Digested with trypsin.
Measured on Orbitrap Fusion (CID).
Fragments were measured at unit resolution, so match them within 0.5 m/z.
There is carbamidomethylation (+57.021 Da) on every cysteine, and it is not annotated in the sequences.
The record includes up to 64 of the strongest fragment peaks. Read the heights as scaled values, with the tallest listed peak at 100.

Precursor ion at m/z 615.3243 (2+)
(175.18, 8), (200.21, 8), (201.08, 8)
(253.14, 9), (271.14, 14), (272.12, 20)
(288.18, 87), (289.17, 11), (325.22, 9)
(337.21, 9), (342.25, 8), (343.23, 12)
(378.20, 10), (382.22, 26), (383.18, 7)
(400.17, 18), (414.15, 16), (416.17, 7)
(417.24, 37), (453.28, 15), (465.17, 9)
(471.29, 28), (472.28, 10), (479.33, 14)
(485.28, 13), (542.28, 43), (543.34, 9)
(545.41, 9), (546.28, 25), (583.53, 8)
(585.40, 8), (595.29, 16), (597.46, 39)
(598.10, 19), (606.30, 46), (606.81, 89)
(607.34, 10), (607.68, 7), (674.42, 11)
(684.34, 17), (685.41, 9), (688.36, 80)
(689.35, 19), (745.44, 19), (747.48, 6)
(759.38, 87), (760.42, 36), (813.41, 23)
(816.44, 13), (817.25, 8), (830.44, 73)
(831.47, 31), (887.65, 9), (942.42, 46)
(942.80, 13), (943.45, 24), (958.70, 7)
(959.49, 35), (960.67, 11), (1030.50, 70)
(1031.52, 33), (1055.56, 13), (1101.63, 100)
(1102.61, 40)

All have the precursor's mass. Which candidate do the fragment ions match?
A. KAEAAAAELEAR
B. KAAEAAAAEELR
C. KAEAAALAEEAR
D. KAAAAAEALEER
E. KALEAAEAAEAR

Candidate B: KAAEAAAAEELR.

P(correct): 99%
Matched peaks:
- y11, 1101.63
- y2, 288.18
- y7, 759.38
- y6, 688.36
- y8, 830.44
- y10, 1030.50
- parent-H2O 2+, 606.30
- b10, 942.42
- b6, 542.28
- y11 iso1, 1102.61
- y3, 417.24
- y7 iso1, 760.42
- y9, 959.49
- y10 iso1, 1031.52
- y8 iso1, 831.47
- b5, 471.29
- b4-H2O, 382.22
- y4, 546.28
- b9, 813.41
- y6 iso1, 689.35
- b4, 400.17
- b8, 684.34
- b7-H2O, 595.29
- b5-H2O, 453.28
- b3, 271.14
- b11, 1055.56
- y9 iso1, 960.67
- b5 iso1, 472.28
- b8 iso1, 685.41
- b3-H2O, 253.14
- b6 iso1, 543.34
- y1, 175.18
- a7, 585.40
- b2, 200.21
- y8 2+, 416.17